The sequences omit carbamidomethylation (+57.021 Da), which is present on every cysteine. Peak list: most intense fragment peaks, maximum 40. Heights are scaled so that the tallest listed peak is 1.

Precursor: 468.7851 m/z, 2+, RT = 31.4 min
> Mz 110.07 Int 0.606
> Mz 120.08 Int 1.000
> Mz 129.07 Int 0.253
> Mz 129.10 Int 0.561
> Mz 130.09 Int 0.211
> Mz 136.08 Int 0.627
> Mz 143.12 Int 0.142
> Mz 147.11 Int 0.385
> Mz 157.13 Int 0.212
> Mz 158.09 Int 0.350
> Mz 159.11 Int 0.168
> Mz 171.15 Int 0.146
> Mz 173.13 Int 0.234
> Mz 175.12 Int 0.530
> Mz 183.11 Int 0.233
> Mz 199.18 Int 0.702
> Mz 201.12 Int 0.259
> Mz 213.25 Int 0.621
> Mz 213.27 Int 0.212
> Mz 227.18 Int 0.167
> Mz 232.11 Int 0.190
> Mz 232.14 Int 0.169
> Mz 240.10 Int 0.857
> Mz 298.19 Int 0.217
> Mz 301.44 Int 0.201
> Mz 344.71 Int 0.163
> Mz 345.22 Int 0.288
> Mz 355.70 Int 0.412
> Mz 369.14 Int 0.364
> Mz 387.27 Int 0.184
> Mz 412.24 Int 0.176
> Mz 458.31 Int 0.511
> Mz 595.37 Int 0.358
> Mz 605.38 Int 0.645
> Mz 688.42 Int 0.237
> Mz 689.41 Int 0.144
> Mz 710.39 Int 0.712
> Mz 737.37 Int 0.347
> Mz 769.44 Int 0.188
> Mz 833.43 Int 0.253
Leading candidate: LIDHILGR (confident)
Formula: C42H73N13O11; Theoretical neutral mass: 935.5553 Da; Error: +0.4 ppm; Bonds covered: 7 of 7; Protein match: C-C motif chemokine 19b precursor (ccl19b, A0A8M1P631); Location: 88-95; Precursor neutral mass: 935.556 Da
Interpreted peaks:
- 110.07: Imm-H
- 158.09: y1-NH3
- 175.12: y1
- 199.18: a2
- 227.18: b2
- 232.14: y2
- 298.19: y5++
- 345.22: y3
- 355.70: y6++
- 412.24: y7++
- 458.31: y4
- 595.37: y5
- 710.39: y6

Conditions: organism=Danio rerio. Label-free proteomics of the zebrafish gastrointestinal tract to identify proteins underlying sexual dimorphism in digestion, absorption and drug metabolism. Conditions of this sample: material: gastrointestinal tract. Proteolytic enzyme: trypsin. Mass spectrometer Q Exactive HF, fragmentation HCD.